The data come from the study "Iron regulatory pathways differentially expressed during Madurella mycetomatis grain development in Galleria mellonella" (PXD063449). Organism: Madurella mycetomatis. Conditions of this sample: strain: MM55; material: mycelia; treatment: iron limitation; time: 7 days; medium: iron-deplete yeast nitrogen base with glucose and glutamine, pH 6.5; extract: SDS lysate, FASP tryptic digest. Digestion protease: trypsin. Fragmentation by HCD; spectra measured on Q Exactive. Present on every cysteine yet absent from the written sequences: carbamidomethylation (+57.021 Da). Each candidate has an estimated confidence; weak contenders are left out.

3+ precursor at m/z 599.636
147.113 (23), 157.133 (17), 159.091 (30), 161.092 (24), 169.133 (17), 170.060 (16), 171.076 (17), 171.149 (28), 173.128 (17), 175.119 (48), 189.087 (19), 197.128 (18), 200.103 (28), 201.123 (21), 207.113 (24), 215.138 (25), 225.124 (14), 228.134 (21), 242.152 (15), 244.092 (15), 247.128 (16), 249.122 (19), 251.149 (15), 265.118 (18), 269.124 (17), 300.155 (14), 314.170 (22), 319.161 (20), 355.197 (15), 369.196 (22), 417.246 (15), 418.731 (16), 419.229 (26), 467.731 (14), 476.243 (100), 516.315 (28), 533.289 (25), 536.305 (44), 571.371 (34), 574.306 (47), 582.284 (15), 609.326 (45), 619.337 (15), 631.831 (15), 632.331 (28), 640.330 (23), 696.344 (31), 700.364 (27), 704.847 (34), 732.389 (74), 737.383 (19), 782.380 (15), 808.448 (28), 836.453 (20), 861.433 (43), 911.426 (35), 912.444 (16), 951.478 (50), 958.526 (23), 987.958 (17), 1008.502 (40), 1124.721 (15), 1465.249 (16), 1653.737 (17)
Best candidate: RPAFHQVDITNEAALD (0.90)
Modifications: none | Formula: C78H121N23O26 | Intensity explained: 28% | Backbone bonds with an ion: 7 of 15 | Taxon: Madurella mycetomatis | Observed mass: 1795.886 Da | Peptide ends: one end was not made by the enzyme
Peak identities: 476.243: b8^2+, 951.478: b8, 574.306: b10-H2O^2+, 609.326: b5, 704.847: b12^2+, 696.344: b12-NH3^2+, 640.330: b11^2+, 369.196: b6^2+, 836.453: b7, 737.383: b6, 418.731: b7^2+, 247.128: y2, 300.155: y3-H2O, 467.731: b8-NH3^2+